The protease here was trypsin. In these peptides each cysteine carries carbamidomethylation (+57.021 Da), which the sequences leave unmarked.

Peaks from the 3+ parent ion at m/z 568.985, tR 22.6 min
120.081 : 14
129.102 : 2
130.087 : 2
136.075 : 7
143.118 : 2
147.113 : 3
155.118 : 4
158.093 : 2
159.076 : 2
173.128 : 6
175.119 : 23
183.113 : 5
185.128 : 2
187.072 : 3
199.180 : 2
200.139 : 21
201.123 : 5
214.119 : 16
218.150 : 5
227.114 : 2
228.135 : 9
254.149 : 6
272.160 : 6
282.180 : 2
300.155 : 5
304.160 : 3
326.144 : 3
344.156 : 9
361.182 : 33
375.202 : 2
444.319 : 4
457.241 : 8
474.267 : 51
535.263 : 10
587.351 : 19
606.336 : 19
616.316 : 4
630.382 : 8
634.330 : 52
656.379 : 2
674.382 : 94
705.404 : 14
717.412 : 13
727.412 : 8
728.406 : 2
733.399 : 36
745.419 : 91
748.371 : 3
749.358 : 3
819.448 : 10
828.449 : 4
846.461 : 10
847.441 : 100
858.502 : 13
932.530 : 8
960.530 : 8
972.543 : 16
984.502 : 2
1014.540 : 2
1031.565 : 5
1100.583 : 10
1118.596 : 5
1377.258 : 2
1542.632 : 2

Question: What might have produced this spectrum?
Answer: SRFGSVVNIASIIGER
Match confidence: 0.99

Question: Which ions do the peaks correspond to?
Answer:
immonium F: 120.081
y1-NH3: 158.093
internal-AS: 159.076
internal-SI-CO: 173.128
y1: 175.119
internal-SI-H2O: 183.113
internal-IA: 185.128
internal-GE: 187.072
internal-NI-CO: 200.139
internal-SI: 201.123
internal-VN: 214.119
b2-NH3: 227.114
internal-NI: 228.135
internal-IAS-H2O: 254.149
internal-IAS: 272.160
internal-IGE: 300.155
y2: 304.160
y3-NH3: 344.156
y3: 361.182
y4-NH3: 457.241
y4: 474.267
b5: 535.263
y5: 587.351
a6: 606.336
b6-H2O: 616.316
b6: 634.330
y6: 674.382
a7: 705.404
y7-H2O: 727.412
y7-H2O isotope: 728.406
b7: 733.399
y7: 745.419
a8: 819.448
b8: 847.441
y8: 858.502
a9: 932.530
b9: 960.530
y9: 972.543
b10-NH3: 1014.540
b10: 1031.565
b11-H2O: 1100.583
b11: 1118.596

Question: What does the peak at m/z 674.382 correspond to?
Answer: What appears at m/z 674.382 is y6, namely the last 6 residues (SIIGER), charge 1+.